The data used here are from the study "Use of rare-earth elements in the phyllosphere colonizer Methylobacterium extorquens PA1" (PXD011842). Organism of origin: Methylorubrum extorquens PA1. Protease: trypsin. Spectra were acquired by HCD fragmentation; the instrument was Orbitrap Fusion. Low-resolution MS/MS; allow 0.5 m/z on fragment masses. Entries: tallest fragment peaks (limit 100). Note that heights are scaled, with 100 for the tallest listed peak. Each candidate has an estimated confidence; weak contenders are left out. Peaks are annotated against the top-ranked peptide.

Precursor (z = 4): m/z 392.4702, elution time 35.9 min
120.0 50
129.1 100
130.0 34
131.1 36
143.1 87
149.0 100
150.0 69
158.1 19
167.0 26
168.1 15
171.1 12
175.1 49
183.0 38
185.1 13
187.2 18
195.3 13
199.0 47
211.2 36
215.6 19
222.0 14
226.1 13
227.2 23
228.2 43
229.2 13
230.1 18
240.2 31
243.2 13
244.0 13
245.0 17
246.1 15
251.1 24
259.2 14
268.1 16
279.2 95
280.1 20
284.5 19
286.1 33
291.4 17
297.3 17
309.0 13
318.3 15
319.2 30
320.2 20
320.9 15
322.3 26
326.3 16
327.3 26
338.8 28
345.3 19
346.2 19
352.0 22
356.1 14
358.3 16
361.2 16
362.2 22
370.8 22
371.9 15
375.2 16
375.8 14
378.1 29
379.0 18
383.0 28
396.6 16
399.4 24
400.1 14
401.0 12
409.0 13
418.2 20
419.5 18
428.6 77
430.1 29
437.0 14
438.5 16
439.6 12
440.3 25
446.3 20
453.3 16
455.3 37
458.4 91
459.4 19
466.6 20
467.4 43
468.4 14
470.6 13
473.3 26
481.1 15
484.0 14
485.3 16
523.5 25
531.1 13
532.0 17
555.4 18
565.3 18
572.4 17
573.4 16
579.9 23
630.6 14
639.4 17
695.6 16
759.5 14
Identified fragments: 131.1 y_2++; 318.3 y_3; 455.3 y_4; 228.2 y_4++; 639.4 y_6; 399.4 y_8++; 171.1 b_2; 286.1 b_3; 485.3 b_5; 572.4 b_6; 129.1 y_1-H2O; 143.1 a_2; 243.2 y_2-H2O or b_5++
Assignment: GLDKASVVSAAIHGNK 0.99
Modifications: none | Calculated monoisotopic mass: 1565.8526 Da | Precursor error: -0.5 ppm | Explained intensity: 18% | Bonds covered: 9 of 15 | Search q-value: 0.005 | From protein: DEAD-box ATP-dependent RNA helicase RhpA (Mchl_2794, B7KPP7) | Protein's organism: Methylorubrum extorquens | Neutral mass: 1565.852 Da